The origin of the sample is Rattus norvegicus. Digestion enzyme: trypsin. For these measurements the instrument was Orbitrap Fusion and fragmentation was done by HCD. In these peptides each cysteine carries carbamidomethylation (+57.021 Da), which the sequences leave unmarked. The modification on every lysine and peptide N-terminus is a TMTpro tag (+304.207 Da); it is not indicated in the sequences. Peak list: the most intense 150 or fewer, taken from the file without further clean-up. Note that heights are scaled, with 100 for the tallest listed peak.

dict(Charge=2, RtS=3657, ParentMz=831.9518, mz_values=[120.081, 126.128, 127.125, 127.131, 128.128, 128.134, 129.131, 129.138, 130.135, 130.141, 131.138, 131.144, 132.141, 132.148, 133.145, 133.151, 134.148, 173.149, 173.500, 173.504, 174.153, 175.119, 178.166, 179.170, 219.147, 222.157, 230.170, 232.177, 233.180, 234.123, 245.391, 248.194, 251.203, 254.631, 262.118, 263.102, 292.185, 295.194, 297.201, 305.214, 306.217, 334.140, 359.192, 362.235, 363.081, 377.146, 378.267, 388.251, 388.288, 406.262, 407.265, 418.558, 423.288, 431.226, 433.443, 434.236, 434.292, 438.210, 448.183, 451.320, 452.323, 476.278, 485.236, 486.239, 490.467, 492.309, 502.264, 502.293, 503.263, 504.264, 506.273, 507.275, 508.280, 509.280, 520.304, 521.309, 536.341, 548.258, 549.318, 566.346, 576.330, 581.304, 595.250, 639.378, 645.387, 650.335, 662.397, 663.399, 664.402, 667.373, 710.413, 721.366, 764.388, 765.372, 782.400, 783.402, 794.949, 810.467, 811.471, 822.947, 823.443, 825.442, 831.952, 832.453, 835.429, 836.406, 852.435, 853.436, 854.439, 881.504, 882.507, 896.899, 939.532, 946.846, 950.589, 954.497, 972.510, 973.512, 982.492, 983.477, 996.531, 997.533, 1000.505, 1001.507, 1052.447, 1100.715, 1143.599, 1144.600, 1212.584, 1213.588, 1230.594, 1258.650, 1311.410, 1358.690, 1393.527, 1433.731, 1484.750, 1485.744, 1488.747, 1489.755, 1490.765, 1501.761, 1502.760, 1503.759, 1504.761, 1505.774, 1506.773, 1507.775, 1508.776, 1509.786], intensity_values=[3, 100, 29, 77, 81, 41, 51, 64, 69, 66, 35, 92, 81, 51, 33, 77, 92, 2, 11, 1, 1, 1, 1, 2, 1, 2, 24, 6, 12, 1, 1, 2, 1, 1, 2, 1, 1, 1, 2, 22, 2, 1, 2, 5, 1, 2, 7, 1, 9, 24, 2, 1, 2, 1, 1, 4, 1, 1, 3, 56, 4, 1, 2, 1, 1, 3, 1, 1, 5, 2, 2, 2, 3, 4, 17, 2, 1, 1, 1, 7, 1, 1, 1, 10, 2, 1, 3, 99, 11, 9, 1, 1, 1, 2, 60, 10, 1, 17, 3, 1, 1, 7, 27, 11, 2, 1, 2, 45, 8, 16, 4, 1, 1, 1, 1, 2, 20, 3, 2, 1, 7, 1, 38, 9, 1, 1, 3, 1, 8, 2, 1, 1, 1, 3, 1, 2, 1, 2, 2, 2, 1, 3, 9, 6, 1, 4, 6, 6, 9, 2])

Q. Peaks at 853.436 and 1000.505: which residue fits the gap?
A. A gap of 147.069 fits phenylalanine (F), residue mass 147.068.

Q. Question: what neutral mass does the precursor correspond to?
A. It comes to 1661.889 Da, via (m/z − 1.00728) × 2.

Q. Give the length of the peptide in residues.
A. A total of 9 residues.

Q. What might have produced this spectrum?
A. TNFDAFPDK 99%

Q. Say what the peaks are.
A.
120.08 imm F
126.13 reporter
127.13 reporter
127.13 reporter
128.13 reporter
128.13 reporter
129.13 reporter
129.14 reporter
130.14 reporter
130.14 reporter
131.14 reporter
131.14 reporter
132.14 reporter
132.15 reporter
133.15 reporter
133.15 reporter
134.15 reporter
234.12 internal NF-CO
262.12 internal NF
263.10 internal FD
305.21 cleaved tag
306.22 cleaved tag 13C
334.14 internal FDA
377.15 internal NFD
378.27 a(1)
406.26 b(1)
407.27 b(1) 13C
434.29 y(1)-NH3
448.18 internal NFDA
451.32 y(1)
452.32 y(1) 13C
492.31 a(2)
502.29 b(2)-H2O
520.30 b(2)
521.31 b(2) 13C
549.32 y(2)-NH3
566.35 y(2)
639.38 a(3)
645.39 y(3)-H2O
663.40 y(3)
664.40 y(3) 13C
667.37 b(3)
764.39 b(4)-H2O
765.37 b(4)-NH3
782.40 b(4)
783.40 b(4) 13C
810.47 y(4)
811.47 y(4) 13C
822.95 prec-H2O++
823.44 prec-H2O++ 13C
825.44 a(5)
831.95 prec++
832.45 prec++ 13C
835.43 b(5)-H2O
836.41 b(5)-NH3
853.44 b(5)
854.44 b(5) 13C
881.50 y(5)
882.51 y(5) 13C
972.51 a(6)
973.51 a(6) 13C
982.49 b(6)-H2O
983.48 b(6)-NH3
996.53 y(6)
997.53 y(6) 13C
1000.51 b(6)
1001.51 b(6) 13C
1143.60 y(7)
1144.60 y(7) 13C
1212.58 b(8)
1213.59 b(8) 13C